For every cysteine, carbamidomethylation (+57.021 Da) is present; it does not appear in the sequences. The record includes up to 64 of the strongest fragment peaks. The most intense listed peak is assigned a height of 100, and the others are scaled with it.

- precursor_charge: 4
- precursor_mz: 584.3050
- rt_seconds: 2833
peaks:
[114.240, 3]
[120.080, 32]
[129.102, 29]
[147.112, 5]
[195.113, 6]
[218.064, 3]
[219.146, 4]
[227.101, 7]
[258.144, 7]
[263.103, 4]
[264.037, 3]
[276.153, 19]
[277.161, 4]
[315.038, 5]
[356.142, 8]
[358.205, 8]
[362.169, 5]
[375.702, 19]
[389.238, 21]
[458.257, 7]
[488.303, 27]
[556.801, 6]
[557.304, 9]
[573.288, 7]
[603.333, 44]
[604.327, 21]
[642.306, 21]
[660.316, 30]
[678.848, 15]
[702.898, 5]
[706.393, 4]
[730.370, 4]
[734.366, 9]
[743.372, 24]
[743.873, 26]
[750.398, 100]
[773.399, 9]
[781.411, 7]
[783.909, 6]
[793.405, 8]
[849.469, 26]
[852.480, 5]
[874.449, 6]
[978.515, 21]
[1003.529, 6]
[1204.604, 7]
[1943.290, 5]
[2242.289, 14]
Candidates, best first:
#1 KLSEDSLTKQPEEVFDVLEK (0.99)
Modifications: none
Explained intensity: 85%
Source protein: Serine/threonine-protein kinase 3 (STK3, Q13188)
Position in protein: 13-32
Order not fixed by the main ion series: K1-E4, K9-Q10, P11-E12
Ions assigned: {"imm F": 120.08, "y1-H2O": 129.10, "y1": 147.11, "int PE": 227.10, "y2-H2O": 258.14, "int FD": 263.10, "y2": 276.15, "int PEE": 356.14, "int TKQ": 358.21, "int VFD": 362.17, "y6++": 375.70, "y3": 389.24, "b4": 458.26, "y4": 488.30, "b10-H2O++": 556.80, "b10-H2O++ isotope": 557.30, "b5": 573.29, "y5": 603.33, "b6-H2O": 642.31, "b6": 660.32, "b12++": 678.85, "b13-H2O++": 734.37, "b13++": 743.37, "b13++ isotope": 743.87, "y6": 750.40, "b7": 773.40, "y13++": 781.41, "b14-H2O++": 783.91, "y7": 849.47, "b8": 874.45, "y8": 978.52, "y10": 1204.60}

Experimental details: Source species: Homo sapiens. Digestion enzyme: trypsin. Fragmentation = HCD.